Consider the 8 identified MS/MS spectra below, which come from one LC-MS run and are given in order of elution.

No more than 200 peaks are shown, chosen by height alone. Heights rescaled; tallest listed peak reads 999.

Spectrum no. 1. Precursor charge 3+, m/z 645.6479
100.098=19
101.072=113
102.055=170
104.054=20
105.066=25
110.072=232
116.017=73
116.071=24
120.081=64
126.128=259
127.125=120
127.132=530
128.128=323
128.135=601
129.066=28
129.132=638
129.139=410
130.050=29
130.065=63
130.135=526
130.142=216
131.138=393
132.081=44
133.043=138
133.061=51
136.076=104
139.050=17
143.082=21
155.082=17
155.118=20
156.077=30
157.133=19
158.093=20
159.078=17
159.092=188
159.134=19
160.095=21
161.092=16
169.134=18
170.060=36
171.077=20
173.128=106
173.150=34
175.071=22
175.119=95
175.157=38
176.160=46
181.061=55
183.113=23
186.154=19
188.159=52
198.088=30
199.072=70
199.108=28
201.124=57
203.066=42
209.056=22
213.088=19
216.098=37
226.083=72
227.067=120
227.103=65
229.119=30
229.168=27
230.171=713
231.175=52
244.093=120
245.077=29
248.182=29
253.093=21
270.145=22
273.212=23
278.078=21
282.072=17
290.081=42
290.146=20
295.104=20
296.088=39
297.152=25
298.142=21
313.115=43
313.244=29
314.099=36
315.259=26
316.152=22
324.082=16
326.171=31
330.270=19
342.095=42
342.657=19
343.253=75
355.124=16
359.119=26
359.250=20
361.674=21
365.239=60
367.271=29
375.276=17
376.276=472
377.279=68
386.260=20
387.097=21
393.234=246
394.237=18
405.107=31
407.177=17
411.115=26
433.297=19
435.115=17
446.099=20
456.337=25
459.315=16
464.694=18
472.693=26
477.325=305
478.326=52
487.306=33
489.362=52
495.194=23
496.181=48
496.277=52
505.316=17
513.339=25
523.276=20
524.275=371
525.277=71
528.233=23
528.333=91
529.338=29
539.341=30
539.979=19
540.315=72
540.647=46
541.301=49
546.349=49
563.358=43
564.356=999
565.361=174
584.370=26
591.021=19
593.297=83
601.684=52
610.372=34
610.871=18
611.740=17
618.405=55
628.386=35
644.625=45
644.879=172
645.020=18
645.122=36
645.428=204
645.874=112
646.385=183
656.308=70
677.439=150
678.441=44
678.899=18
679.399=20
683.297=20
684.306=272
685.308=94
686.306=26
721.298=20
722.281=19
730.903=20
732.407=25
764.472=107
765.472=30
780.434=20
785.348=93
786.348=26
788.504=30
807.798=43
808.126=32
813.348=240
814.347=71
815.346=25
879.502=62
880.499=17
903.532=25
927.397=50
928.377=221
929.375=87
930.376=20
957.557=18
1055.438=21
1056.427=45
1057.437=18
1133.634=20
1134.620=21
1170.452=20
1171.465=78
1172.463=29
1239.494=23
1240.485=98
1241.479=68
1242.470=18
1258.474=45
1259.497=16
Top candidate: (+229.16)-YMC(+57.02)EN(+0.98)QDSISTK(+229.16), probability 90%; else (+229.16)-YMC(+57.02)ENQ(+0.98)DSISTK(+229.16), probability 5%
These differ only in where the modification sits.
Calculated mass: 1933.9167 Da | Matched intensity: 68% | Organism: Canis lupus
Explained peaks for the leading candidate: imm Q (101.07), imm E (102.06), imm M (104.05), reporter ion (126.13), reporter ion (127.13), reporter ion (127.13), reporter ion (128.13), reporter ion (128.14), reporter ion (129.13), reporter ion (129.14), reporter ion (130.14), reporter ion (130.14), reporter ion (131.14), imm C(cam) (133.04), imm Y (136.08), SI-CO internal (173.13), DS-CO internal (175.07), SI-H2O internal (183.11), SI internal (201.12), DS internal (203.07), N(+0.98)Q-CO internal (216.10), EN(+0.98)-H2O internal (227.07), whole tag (230.17), whole tag isotope (231.18), N(+0.98)Q internal (244.09), EN(+0.98) internal (245.08), C(+57.02)E internal (290.08), DSI-H2O internal (298.14), DSI internal (316.15), N(+0.98)QD internal (359.12), y1-NH3 (359.25), a1 (365.24), y1 (376.28), y1 isotope (377.28), C(+57.02)EN(+0.98)-H2O internal (387.10), b1 (393.23), b1 isotope (394.24), C(+57.02)EN(+0.98) internal (405.11), y2-H2O (459.32), y2 (477.33), y2 isotope (478.33), a2 (496.28), b2 (524.28), b2 isotope (525.28), y3-H2O (546.35), y3 (564.36), y3 isotope (565.36), a3 (656.31), y4 (677.44), y4 isotope (678.44), b3 (684.31), b3 isotope (685.31), b3 2nd isotope (686.31), y5 (764.47), y5 isotope (765.47), b4 (813.35), b4 isotope (814.35), b4 2nd isotope (815.35), y6 (879.50), y6 isotope (880.50), b5 (928.38), b5 isotope (929.38), b5 2nd isotope (930.38), b6 (1056.43), b6 isotope (1057.44), b7 (1171.47), b7 isotope (1172.46), b8-H2O (1240.49), b8-H2O isotope (1241.48)

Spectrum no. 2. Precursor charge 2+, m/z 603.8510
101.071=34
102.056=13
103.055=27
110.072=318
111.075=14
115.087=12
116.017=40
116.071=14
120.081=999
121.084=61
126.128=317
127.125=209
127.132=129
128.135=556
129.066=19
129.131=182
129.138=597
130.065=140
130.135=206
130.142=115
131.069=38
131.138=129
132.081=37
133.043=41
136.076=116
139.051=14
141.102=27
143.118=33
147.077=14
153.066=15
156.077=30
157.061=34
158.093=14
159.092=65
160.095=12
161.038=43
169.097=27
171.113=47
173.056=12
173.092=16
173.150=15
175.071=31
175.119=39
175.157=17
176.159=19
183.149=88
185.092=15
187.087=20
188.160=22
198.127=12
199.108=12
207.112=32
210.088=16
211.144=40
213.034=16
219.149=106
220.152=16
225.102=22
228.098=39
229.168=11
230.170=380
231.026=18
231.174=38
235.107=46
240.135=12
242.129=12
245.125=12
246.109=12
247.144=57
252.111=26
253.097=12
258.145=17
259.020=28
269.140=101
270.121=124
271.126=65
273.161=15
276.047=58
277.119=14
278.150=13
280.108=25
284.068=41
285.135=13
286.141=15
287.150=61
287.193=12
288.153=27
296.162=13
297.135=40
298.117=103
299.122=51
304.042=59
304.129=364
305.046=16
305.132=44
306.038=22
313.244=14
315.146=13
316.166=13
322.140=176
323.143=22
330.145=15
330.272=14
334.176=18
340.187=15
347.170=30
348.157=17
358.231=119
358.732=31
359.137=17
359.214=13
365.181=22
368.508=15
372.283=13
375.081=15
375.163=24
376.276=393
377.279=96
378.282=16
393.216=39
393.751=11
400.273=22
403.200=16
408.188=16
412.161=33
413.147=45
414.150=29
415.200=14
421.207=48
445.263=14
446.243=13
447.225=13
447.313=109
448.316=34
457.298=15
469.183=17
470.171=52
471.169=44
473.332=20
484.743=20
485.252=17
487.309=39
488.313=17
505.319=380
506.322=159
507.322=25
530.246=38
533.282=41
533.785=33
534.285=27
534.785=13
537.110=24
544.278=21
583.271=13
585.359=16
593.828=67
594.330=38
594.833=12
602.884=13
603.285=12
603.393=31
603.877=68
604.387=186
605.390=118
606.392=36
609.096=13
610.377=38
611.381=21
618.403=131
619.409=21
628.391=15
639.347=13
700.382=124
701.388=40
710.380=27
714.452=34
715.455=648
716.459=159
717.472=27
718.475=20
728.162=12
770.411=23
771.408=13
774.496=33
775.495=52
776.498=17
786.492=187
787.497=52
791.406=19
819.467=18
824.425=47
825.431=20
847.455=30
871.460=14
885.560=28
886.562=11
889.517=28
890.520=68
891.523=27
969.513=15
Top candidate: SSFVAPLEK(+229.16), probability 99%
Calculated mass: 1205.6859 Da | Matched intensity: 62% | Organism: Canis lupus
Explained peaks: imm E (102.06), imm F (120.08), imm F isotope (121.08), reporter ion (126.13), reporter ion (127.13), reporter ion (127.13), reporter ion (128.14), reporter ion (129.13), reporter ion (129.14), reporter ion (130.14), reporter ion (130.14), reporter ion (131.14), AP-CO internal (141.10), VA-CO internal (143.12), a2 (147.08), b2-H2O (157.06), AP internal (169.10), VA internal (171.11), b2 (175.07), PL-CO internal (183.15), SF-CO internal (207.11), PL internal (211.14), FV-CO internal (219.15), FV-CO internal isotope (220.15), whole tag (230.17), whole tag isotope (231.17), SF internal (235.11), FV internal (247.14), b3-H2O (304.13), b3-H2O isotope (305.13), SFV-H2O internal (316.17), b3 (322.14), b3 isotope (323.14), SFV internal (334.18), PLE internal (340.19), y4 2+ (358.23), y4 2+ isotope (358.73), y1 (376.28), y1 isotope (377.28), y1 2nd isotope (378.28), a4 (393.22), y5 2+ (393.75), b4-H2O (403.20), b4 (421.21), y2-H2O (487.31), y2-H2O isotope (488.31), y2 (505.32), y2 isotope (506.32), y2 2nd isotope (507.32), y3 (618.40), y3 isotope (619.41), y4 (715.46), y4 isotope (716.46), y5 (786.49), y5 isotope (787.50), y6 (885.56), y6 isotope (886.56)

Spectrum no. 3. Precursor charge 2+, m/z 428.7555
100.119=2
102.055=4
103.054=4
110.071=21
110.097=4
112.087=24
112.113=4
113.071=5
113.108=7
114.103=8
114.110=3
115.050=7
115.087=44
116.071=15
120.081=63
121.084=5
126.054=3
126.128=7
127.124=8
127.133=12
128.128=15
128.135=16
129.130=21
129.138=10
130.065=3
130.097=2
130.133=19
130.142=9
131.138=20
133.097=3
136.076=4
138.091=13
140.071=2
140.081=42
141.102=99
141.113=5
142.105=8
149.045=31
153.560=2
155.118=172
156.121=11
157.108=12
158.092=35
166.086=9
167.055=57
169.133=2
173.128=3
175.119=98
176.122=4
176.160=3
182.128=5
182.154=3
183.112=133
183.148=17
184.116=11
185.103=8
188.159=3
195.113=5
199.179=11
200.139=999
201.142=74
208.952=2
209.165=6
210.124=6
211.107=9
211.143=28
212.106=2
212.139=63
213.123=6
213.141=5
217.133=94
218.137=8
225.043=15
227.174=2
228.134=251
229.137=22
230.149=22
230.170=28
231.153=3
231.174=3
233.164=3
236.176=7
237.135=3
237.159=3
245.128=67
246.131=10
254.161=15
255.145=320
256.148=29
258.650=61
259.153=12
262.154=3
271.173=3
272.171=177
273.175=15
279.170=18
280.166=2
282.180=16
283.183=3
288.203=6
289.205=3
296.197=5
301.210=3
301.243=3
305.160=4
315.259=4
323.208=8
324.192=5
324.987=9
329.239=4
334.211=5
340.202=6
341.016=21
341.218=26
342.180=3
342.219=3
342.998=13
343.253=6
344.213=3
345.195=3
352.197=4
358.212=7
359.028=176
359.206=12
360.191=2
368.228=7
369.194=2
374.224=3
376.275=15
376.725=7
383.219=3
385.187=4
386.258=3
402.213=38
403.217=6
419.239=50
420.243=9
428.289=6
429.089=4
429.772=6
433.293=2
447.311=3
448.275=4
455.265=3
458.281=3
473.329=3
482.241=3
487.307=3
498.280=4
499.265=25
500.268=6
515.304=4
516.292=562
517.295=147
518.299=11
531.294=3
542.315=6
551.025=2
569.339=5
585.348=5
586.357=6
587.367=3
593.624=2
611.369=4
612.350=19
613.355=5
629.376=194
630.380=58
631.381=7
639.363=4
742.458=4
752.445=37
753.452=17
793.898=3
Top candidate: NIIPFPR, probability 98%
Calculated mass: 855.4967 Da | Matched intensity: 72%
Explained peaks: imm R-NH3 (112.09), imm F (120.08), imm F isotope (121.08), reporter ion (126.13), reporter ion (127.12), reporter ion (127.13), reporter ion (128.13), reporter ion (128.14), reporter ion (129.13), reporter ion (129.14), reporter ion (130.13), reporter ion (130.14), reporter ion (131.14), y1-H2O (157.11), y1-NH3 (158.09), y1 (175.12), y1 isotope (176.12), IP-CO internal (183.15), II-CO internal (199.18), a2 (200.14), a2 isotope (201.14), b2-H2O (210.12), b2-NH3 (211.11), IP internal (211.14), PF-CO internal (217.13), PF-CO internal isotope (218.14), II internal (227.17), b2 (228.13), b2 isotope (229.14), PF internal (245.13), PF internal isotope (246.13), y2-H2O (254.16), y2-NH3 (255.15), y2-NH3 isotope (256.15), y4 2+ (258.65), y4 2+ isotope (259.15), y2 (272.17), y2 isotope (273.18), b3-H2O (323.21), b3-NH3 (324.19), b3 (341.22), PFP internal (342.18), b3 isotope (342.22), IPF internal (358.21), y3-NH3 (402.21), y3-NH3 isotope (403.22), y3 (419.24), y3 isotope (420.24), IPFP internal (455.27), y4-H2O (498.28), y4-NH3 (499.27), y4-NH3 isotope (500.27), y4 (516.29), y4 isotope (517.30), y4 2nd isotope (518.30), y5-NH3 (612.35), y5-NH3 isotope (613.36), y5 (629.38), y5 isotope (630.38), y5 2nd isotope (631.38), y6 (742.46)

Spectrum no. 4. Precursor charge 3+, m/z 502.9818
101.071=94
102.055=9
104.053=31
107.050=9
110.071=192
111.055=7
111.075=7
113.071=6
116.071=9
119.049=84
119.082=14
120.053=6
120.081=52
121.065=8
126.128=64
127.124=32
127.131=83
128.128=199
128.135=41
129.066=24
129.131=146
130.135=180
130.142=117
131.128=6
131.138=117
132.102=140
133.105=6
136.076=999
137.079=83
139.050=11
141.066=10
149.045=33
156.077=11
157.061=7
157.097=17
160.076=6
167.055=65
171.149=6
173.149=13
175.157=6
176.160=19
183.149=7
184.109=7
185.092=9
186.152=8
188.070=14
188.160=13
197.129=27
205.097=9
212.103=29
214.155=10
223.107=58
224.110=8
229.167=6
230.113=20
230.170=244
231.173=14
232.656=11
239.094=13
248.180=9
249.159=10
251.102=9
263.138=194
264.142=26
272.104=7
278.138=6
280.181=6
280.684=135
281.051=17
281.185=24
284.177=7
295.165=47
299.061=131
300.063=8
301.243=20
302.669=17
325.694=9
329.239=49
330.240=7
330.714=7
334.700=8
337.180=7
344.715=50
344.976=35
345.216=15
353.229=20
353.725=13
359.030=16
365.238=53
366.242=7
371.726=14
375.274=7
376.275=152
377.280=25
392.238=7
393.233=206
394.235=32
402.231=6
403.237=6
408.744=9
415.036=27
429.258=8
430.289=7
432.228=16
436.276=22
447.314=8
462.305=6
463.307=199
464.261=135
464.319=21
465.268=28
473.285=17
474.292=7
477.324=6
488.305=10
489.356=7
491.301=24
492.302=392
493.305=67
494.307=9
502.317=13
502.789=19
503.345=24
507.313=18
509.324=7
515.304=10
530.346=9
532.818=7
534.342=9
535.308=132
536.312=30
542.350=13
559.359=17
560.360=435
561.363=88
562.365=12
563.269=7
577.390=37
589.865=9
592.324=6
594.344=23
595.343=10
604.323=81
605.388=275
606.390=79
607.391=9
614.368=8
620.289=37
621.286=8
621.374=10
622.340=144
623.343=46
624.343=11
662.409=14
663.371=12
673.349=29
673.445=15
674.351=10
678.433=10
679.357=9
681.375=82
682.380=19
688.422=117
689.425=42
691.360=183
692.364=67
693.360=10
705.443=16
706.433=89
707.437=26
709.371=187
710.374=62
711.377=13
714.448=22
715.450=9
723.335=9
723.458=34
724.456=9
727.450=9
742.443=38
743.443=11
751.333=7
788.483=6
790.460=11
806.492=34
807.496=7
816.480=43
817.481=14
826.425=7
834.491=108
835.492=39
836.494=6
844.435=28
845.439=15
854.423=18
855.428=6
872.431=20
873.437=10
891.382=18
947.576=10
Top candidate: (+229.16)-YVLTQLPSK(+229.16), probability 99%
Calculated mass: 1505.9223 Da | Matched intensity: 58% | Termini: one end was not made by the enzyme
Explained peaks: imm Q (101.07), reporter ion (126.13), reporter ion (127.12), reporter ion (127.13), reporter ion (128.13), reporter ion (128.14), reporter ion (129.13), reporter ion (130.14), reporter ion (130.14), reporter ion (131.14), imm Y (136.08), imm Y isotope (137.08), PS-CO internal (157.10), PS internal (185.09), TQ-H2O internal (212.10), TQ internal (230.11), whole tag (230.17), whole tag isotope (231.17), y3 2+ (280.68), y3 2+ isotope (281.19), a1 (365.24), a1 isotope (366.24), y1 (376.28), y1 isotope (377.28), b1 (393.23), b1 isotope (394.24), y2 (463.31), b2 (492.30), b2 isotope (493.31), b2 2nd isotope (494.31), y3-H2O (542.35), y3 (560.36), y3 isotope (561.36), y3 2nd isotope (562.37), a3 (577.39), b3 (605.39), b3 isotope (606.39), b3 2nd isotope (607.39), y4 (673.45), a4 (678.43), b4-H2O (688.42), b4-H2O isotope (689.43), b4 (706.43), b4 isotope (707.44), a5 (806.49), a5 isotope (807.50), b5-H2O (816.48), b5-H2O isotope (817.48), b5 (834.49), b5 isotope (835.49), b5 2nd isotope (836.49), b6 (947.58)

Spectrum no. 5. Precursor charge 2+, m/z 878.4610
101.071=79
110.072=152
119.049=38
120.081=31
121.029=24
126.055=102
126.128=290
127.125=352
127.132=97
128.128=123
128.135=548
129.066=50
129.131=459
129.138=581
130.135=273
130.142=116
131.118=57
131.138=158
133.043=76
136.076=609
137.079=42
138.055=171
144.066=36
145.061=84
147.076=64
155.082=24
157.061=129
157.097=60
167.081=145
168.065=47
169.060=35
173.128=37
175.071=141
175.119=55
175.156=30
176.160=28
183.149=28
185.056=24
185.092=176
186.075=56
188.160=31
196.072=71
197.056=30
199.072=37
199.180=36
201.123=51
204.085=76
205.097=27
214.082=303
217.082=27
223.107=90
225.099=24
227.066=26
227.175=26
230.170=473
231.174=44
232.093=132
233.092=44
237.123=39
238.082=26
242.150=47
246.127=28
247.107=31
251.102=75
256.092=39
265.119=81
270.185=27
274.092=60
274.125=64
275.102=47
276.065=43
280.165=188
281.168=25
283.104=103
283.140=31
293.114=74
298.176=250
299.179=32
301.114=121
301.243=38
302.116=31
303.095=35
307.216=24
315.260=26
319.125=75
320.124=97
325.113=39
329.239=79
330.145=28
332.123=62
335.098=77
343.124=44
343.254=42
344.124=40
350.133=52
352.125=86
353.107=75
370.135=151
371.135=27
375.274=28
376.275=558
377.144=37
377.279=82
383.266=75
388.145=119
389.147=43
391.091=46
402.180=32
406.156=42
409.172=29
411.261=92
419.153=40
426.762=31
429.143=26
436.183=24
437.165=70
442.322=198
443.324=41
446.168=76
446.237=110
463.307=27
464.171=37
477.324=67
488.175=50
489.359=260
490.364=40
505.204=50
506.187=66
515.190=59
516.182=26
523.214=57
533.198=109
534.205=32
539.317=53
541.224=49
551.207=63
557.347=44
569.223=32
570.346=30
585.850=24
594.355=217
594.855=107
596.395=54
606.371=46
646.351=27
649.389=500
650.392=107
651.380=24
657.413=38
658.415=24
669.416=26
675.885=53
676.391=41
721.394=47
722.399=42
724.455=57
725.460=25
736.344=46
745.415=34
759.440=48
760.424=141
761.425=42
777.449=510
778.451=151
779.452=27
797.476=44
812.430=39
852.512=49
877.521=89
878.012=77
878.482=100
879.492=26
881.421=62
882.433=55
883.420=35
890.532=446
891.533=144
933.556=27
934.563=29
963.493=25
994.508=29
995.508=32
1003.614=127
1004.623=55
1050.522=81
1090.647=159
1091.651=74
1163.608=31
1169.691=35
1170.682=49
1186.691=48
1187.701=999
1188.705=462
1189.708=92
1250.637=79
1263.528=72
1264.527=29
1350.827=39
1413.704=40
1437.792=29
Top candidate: SSGSSYPSLLQC(+57.02)LK(+229.16), probability 99%
Calculated mass: 1754.9076 Da | Matched intensity: 67% | Organism: Sus scrofa
Explained peaks: imm Q (101.07), reporter ion (126.13), reporter ion (127.13), reporter ion (127.13), reporter ion (128.13), reporter ion (128.14), reporter ion (129.13), reporter ion (129.14), reporter ion (130.14), reporter ion (130.14), reporter ion (131.14), imm C(cam) (133.04), imm Y (136.08), imm Y isotope (137.08), SG internal (145.06), a2 (147.08), b2-H2O (157.06), PS-CO internal (157.10), PS-H2O internal (167.08), SL-CO internal (173.13), b2 (175.07), PS internal (185.09), LL-CO internal (199.18), SL internal (201.12), b3-H2O (214.08), SY-CO internal (223.11), LL internal (227.18), whole tag (230.17), whole tag isotope (231.17), b3 (232.09), SY-H2O internal (233.09), LQ internal (242.15), SY internal (251.10), PSL-H2O internal (280.17), PSL-H2O internal isotope (281.17), PSL internal (298.18), PSL internal isotope (299.18), b4-H2O (301.11), b4-H2O isotope (302.12), b4 (319.13), y1 (376.28), y1 isotope (377.28), b5-H2O (388.15), b5-H2O isotope (389.15), LQC(+57.02) internal (402.18), b5 (406.16), PSLL internal (411.26), y2 (489.36), y2 isotope (490.36), PSLLQ internal (539.32), a6 (541.22), b6-H2O (551.21), b6 (569.22), y8 2+ (594.36), y8 2+ isotope (594.86), y3 (649.39), y3 isotope (650.39), y9 2+ (675.89), y9 2+ isotope (676.39), y4-H2O (759.44), y4-NH3 (760.42), y4-NH3 isotope (761.43), y4 (777.45), y4 isotope (778.45), y4 2nd isotope (779.45), y5 (890.53), y5 isotope (891.53), y6 (1003.61), y6 isotope (1004.62), y7 (1090.65), y7 isotope (1091.65), y8-H2O (1169.69), y8-NH3 (1170.68), y8 (1187.70), y8 isotope (1188.71), y8 2nd isotope (1189.71), y10 (1437.79)

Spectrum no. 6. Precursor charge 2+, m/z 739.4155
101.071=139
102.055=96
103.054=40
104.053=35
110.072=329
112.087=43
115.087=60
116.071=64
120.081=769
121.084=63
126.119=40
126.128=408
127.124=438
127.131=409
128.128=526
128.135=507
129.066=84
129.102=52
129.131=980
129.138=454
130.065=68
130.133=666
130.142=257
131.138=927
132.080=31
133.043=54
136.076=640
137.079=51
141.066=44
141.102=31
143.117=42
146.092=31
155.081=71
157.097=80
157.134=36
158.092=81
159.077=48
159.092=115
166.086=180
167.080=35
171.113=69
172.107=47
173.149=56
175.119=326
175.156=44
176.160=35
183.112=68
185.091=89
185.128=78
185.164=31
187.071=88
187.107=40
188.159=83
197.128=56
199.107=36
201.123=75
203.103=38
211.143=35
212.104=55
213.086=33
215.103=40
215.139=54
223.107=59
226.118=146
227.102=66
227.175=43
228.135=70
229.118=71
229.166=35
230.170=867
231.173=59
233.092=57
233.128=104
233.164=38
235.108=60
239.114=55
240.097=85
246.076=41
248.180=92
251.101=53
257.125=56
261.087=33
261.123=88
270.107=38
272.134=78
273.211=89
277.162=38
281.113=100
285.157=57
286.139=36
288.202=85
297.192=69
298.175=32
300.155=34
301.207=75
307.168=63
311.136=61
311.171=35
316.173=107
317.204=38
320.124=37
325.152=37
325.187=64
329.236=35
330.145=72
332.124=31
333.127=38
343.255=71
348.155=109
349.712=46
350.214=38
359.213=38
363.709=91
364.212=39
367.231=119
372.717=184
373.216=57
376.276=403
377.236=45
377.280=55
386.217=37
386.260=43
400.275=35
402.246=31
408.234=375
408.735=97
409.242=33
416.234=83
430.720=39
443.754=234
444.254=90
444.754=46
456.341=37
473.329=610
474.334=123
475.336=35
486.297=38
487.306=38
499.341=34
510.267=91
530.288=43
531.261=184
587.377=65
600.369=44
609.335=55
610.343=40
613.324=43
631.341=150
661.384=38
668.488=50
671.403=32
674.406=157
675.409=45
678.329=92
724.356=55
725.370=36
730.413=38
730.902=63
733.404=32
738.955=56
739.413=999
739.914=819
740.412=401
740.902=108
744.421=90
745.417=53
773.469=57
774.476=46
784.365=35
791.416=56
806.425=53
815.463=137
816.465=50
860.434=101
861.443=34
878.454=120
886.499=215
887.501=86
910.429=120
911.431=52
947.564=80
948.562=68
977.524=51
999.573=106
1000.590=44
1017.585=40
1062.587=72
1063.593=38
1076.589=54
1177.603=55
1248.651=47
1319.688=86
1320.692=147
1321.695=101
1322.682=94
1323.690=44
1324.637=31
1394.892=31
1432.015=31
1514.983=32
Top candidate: (+229.16)-ADDFLSVVLNR, probability 99%
Calculated mass: 1476.8139 Da | Matched intensity: 49% | Organism: Canis lupus | Termini: one end was not made by the enzyme
Explained peaks: imm R-NH3 (112.09), imm F (120.08), imm F isotope (121.08), reporter ion (126.12), reporter ion (126.13), reporter ion (127.12), reporter ion (127.13), reporter ion (128.13), reporter ion (128.14), reporter ion (129.13), reporter ion (129.14), reporter ion (130.13), reporter ion (130.14), reporter ion (131.14), y1-NH3 (158.09), y1 (175.12), whole tag (230.17), whole tag isotope (231.17), y2-NH3 (272.13), a1 (273.21), b1 (301.21), y3 (402.25), b2 (416.23), b3 (531.26), b4 (678.33), prec-H2O 2+ (730.41), prec-NH3 2+ (730.90), prec 2+ (739.41), prec 2+ isotope (739.91), prec 2+ 2nd isotope (740.41), b5 (791.42), b6-H2O (860.43), b6-H2O isotope (861.44), b6 (878.45), y8 (947.56), y8 isotope (948.56), b7 (977.52), y9 (1062.59), y9 isotope (1063.59), b8 (1076.59), y10 (1177.60)

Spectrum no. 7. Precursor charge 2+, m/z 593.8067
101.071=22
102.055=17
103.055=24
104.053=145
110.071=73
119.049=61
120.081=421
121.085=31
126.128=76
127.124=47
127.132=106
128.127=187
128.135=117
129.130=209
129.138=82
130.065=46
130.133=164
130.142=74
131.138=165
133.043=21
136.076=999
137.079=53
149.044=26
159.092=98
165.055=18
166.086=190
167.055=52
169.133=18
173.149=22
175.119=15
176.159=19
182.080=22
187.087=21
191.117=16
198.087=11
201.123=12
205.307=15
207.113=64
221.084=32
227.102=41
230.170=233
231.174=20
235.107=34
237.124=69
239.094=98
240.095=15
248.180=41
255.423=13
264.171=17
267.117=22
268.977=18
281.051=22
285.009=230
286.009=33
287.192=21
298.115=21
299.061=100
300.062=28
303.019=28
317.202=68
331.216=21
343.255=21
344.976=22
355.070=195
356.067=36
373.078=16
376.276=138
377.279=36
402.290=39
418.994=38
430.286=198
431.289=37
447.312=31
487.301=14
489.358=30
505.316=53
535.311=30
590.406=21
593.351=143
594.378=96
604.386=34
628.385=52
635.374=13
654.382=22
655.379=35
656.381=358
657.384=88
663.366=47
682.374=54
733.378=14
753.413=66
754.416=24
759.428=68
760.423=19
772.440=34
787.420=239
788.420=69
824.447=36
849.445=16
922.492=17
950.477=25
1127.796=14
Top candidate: (+229.16)-SLPEMYAF, probability 98%
Calculated mass: 1185.5943 Da | Matched intensity: 64% | Organism: Canis lupus | Termini: one end was not made by the enzyme
Explained peaks: imm E (102.06), imm M (104.05), imm F (120.08), imm F isotope (121.09), reporter ion (126.13), reporter ion (127.12), reporter ion (127.13), reporter ion (128.13), reporter ion (128.14), reporter ion (129.13), reporter ion (129.14), reporter ion (130.13), reporter ion (130.14), reporter ion (131.14), imm Y (136.08), imm Y isotope (137.08), y1 (166.09), YA-CO internal (207.11), PE internal (227.10), whole tag (230.17), whole tag isotope (231.17), YA internal (235.11), y2 (237.12), b1 (317.20), a2 (402.29), b2 (430.29), b2 isotope (431.29), a4 (628.39), b4 (656.38), b4 isotope (657.38), a5 (759.43), b5 (787.42), b5 isotope (788.42), a6 (922.49), b6 (950.48)

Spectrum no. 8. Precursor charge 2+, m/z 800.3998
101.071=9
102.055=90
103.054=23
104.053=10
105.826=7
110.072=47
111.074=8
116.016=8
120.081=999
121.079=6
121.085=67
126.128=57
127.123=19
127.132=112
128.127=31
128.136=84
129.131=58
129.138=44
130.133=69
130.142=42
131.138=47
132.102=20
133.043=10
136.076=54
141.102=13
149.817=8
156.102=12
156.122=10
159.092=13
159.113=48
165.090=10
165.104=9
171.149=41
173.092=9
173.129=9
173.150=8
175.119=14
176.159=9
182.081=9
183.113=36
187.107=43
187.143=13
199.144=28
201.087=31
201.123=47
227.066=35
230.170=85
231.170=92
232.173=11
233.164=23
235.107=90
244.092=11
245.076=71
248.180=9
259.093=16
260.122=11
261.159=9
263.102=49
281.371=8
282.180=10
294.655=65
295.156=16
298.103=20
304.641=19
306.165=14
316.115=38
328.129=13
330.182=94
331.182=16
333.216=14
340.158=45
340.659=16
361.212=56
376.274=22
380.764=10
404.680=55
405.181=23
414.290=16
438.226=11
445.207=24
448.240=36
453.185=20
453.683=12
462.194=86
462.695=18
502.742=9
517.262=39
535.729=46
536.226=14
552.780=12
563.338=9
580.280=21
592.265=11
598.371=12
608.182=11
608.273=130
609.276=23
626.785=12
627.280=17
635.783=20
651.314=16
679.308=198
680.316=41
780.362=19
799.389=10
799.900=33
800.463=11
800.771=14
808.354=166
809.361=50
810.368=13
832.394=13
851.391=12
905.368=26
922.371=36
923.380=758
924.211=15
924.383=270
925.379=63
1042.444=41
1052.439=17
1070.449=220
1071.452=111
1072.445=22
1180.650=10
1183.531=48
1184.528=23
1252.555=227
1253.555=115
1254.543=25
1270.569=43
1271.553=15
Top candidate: (+229.16)-MSC(+57.02)AEDFLSVVL, probability 99%
Calculated mass: 1598.7887 Da | Matched intensity: 79% | Organism: Canis lupus | Termini: one end was not made by the enzyme
Explained peaks: imm E (102.06), imm M (104.05), imm F (120.08), imm F isotope (121.09), reporter ion (126.13), reporter ion (127.12), reporter ion (127.13), reporter ion (128.13), reporter ion (128.14), reporter ion (129.13), reporter ion (129.14), reporter ion (130.13), reporter ion (130.14), reporter ion (131.14), y1 (132.10), imm C(cam) (133.04), SV-CO internal (159.11), VV-CO internal (171.15), AE-CO internal (173.09), LS-CO internal (173.13), LS-H2O internal (183.11), SV internal (187.11), VV internal (199.14), AE internal (201.09), LS internal (201.12), ED-H2O internal (227.07), whole tag (230.17), y2 (231.17), y2 isotope (232.17), FL-CO internal (233.16), DF-CO internal (235.11), ED internal (245.08), FL internal (261.16), DF internal (263.10), AED-H2O internal (298.10), AED internal (316.12), a1 (333.22), b1 (361.21), b2 (448.24), a3 (580.28), b3 (608.27), b3 isotope (609.28), a4 (651.31), b4 (679.31), b4 isotope (680.32), a5 (780.36), b5 (808.35), b5 isotope (809.36), b5 2nd isotope (810.37), b6-H2O (905.37), b6 (923.38), b6 isotope (924.38), b6 2nd isotope (925.38), b7-H2O (1052.44), b7 (1070.45), b7 isotope (1071.45), b8 (1183.53), b8 isotope (1184.53), b9-H2O (1252.56), b9-H2O isotope (1253.56), b9 (1270.57)

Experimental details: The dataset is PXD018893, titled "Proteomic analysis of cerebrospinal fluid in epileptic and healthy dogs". Sampled organism(s): Canis lupus familiaris. Cerebrospinal fluid proteomes of healthy dogs, dogs with idiopathic epilepsy with or without antiepileptic medication, and dogs with seizures due to structural brain abnormalities were compared. Individual samples were TMT-labelled and multiplexed with a pooled internal standard. Experimental condition: material: cerebrospinal fluid. Protease: trypsin. Instrument for these spectra: Q Exactive Plus.